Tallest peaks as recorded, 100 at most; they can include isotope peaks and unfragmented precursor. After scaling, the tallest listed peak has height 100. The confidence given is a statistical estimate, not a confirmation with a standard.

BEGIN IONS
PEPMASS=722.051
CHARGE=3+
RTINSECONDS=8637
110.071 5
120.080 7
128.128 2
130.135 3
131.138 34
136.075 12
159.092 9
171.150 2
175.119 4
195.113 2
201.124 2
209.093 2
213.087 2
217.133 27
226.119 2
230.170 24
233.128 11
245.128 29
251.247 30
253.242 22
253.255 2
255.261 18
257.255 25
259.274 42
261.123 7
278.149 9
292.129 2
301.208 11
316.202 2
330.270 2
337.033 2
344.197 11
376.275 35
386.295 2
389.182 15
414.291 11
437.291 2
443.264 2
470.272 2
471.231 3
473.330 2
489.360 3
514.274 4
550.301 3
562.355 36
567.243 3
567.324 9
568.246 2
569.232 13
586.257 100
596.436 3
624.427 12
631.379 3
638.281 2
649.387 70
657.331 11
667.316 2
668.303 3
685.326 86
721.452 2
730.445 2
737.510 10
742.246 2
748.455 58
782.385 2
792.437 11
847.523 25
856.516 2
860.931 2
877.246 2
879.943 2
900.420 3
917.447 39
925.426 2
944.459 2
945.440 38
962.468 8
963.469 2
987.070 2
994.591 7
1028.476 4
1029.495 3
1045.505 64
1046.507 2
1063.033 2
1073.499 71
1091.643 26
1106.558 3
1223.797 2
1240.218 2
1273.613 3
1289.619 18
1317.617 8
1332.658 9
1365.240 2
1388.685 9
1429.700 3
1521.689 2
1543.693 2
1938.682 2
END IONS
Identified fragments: 376.275 y1+ +K[TMT6plex], 562.355 y2+ +W, 649.387 y3+ +S, 748.455 y4+ +V, 847.523 y5+ +V, 994.591 y6+ +F, 1091.643 y7+ +P, 471.231 b4+, 586.257 b5+ +D, 685.326 b6+ +V, 782.385 b7+ +P, 945.440 b8+ +Y, 1073.499 b9+ +Q, 1317.617 b11+ +PF, 631.379 y3-H2O+, 730.445 y4-H2O+, 569.232 b5-NH3+, 667.316 b6-H2O+, 668.303 b6-NH3+, 657.331 a6+, 917.447 a8+, 1045.505 a9+, 1289.619 a11+, 217.133 PF-CO internal, 226.119 QP internal, 233.128 PY-CO internal, 245.128 PF internal, 261.123 PY internal, 292.129 YQ internal, 344.197 PFV internal, 389.182 PYQ internal, 443.264 PFVV internal, 120.080 F immonium, 136.075 Y immonium, 159.092 W immonium, 230.170 whole tag, 128.128 tag reporter, 130.135 tag reporter, 131.138 tag reporter, 1046.507 a9+ isotope
Sequence: RGQEDVPYQPFVVSWK[TMT6plex]
Probability: 0.99
Competing matches: none
Calculated monoisotopic mass: 2163.1316 Da
Matched intensity: 73%
Backbone bonds with an ion: 12 of 15
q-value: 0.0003
Measured neutral mass: 2163.131 Da
Residues whose order the peaks leave open: R1-E4

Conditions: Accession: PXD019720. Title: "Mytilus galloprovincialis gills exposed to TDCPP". In terms of species, the sample is from Mytilus galloprovincialis. Sample conditions: run type: fraction series; material: gills; mixed conditions: control, solvent control (acetone) and TDCPP 10 µg/L at 7 and 28 days; extract: high pH reversed-phase peptide fraction; fraction: fraction 4. The proteins underwent trypsin digestion. Data were collected on LTQ Orbitrap Elite.